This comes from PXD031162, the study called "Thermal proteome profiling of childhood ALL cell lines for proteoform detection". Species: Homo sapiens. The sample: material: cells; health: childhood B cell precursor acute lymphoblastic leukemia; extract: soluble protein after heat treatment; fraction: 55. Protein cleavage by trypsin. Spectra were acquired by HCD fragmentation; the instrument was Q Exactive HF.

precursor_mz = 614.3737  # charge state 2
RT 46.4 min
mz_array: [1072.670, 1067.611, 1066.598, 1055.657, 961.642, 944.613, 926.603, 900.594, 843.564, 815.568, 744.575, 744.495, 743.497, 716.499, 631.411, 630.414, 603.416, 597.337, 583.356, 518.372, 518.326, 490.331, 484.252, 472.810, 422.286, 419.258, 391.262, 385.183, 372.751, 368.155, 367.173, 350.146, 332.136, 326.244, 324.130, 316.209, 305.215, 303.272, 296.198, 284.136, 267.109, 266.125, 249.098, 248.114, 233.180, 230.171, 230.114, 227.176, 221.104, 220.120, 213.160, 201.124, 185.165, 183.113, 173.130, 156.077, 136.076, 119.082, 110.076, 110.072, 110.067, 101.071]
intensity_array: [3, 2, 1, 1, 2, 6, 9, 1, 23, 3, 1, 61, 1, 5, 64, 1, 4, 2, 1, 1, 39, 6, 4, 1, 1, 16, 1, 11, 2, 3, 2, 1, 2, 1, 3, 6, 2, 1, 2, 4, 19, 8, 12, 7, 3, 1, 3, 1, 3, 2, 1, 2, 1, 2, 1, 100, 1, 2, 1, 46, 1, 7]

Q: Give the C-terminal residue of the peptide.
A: Residue: histidine (H).

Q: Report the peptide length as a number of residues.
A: 8 amino acid residues.

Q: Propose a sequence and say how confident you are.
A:
1) (tmtpro)-NVLLVTQH [confident]

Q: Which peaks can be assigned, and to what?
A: 156.077 -> y1; 631.411 -> b3; 744.495 -> b4; 110.072 -> imm. H; 518.326 -> b2; 843.564 -> b5; 267.109 -> y2-NH3; 419.258 -> b1; 385.183 -> y3; 926.603 -> b6-H2O; 266.125 -> y2-H2O; 101.071 -> imm. Q; 944.613 -> b6; 490.331 -> a2; 716.499 -> a4; 603.416 -> a3; 484.252 -> y4; 284.136 -> y2; 1072.670 -> b7; 230.114 -> int. TQ; 368.155 -> y3-NH3; 815.568 -> a5; 305.215 -> intact tag; 201.124 -> int. VT; 183.113 -> int. VT-H2O; 597.337 -> y5; 367.173 -> y3-H2O; 185.165 -> int. VL-CO; 213.160 -> int. VL; 326.244 -> int. VLL; 227.176 -> int. LL; 173.130 -> int. VT-CO; 391.262 -> a1

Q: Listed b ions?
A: b1, b2, b3, b4, b5, b6 and b7.